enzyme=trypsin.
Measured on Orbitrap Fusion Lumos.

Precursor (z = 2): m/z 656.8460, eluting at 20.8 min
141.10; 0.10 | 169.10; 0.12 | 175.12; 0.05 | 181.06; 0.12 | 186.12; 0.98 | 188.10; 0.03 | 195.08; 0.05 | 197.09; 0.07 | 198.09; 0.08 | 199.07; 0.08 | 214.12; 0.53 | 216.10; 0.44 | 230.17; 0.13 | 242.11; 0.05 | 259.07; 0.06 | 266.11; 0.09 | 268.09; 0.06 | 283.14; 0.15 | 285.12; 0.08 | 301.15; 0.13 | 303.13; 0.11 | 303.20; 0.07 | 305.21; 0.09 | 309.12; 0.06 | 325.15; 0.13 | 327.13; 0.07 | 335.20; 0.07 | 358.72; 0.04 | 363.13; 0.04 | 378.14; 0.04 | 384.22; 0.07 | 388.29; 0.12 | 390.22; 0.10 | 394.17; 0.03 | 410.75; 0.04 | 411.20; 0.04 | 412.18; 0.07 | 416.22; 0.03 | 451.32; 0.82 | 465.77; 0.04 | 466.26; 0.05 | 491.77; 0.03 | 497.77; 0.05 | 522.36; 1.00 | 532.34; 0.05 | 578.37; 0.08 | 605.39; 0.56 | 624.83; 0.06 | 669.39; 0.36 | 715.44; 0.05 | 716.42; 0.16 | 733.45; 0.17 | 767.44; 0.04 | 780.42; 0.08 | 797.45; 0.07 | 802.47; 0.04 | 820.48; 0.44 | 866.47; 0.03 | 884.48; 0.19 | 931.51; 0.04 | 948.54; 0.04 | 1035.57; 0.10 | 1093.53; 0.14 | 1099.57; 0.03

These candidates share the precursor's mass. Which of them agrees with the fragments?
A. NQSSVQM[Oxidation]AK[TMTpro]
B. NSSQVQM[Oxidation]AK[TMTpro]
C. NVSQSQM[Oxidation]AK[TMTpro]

Answer: C
Matched fragment ions of the b and y series: 4 for A, 4 for B and 8 for C.

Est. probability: 99%
Matched peaks: a2 (186.12); internal SQ-CO (188.10); b2-NH3 (197.09); internal SQ-H2O (198.09); b2 (214.12); internal SQ (216.10); b3-H2O (283.14); internal SQS-H2O (285.12); b3 (301.15); internal SQS (303.13); tag ion (305.21); internal SQM[Oxidation] (363.13); b4-H2O (411.20); b4-NH3 (412.18); y1 (451.32); y6-H2O^2 (497.77); y2 (522.36); y3-CH4SO (605.39); y3 (669.39); y4-CH4SO (733.45); y4-NH3 (780.42); y4 (797.45); y5-CH4SO (820.48); y5-H2O (866.47); y5 (884.48); y6-CH4SO (948.54); y7-CH4SO (1035.57); y7 (1099.57)